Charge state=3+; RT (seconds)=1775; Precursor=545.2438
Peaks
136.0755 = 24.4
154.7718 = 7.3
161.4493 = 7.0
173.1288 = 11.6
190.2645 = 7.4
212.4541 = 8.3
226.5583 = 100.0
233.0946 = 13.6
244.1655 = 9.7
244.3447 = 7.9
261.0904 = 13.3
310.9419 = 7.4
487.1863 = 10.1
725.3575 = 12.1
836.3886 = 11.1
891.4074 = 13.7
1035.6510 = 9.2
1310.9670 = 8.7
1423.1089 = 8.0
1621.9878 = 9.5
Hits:
- MEIDYEQTQDHPK: good, 90%
Theoretical neutral mass: 1632.7090 Da
Mass error: +0.4 ppm
Explained intensity: 28%
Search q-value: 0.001
Taxon: Fervidobacterium gondwanense
Observed mass: 1632.710 Da
Order taken from the database: M1-E2, I3-Q7, T8-H11, P12-K13
Annotated peaks:
imm. Y	136.0755
a2	233.0946
b2	261.0904
y6	725.3575
y7-NH3	836.3886
y2	244.1655

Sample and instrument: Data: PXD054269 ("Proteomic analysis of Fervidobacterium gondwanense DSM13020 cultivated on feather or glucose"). Sample: Fervidobacterium gondwanense DSM 13020. Proteins extracted by bead-beating, short SDS-PAGE migration, single band excised, cysteine alkylation, trypsin digestion; peptides analysed on Orbitrap Exploris 480 in data-dependent mode; spectral counting quantification. Conditions of this sample: strain: DSM 13020; genome: CP126501. Proteins were digested with trypsin. Instrument of acquisition: Orbitrap Exploris 480.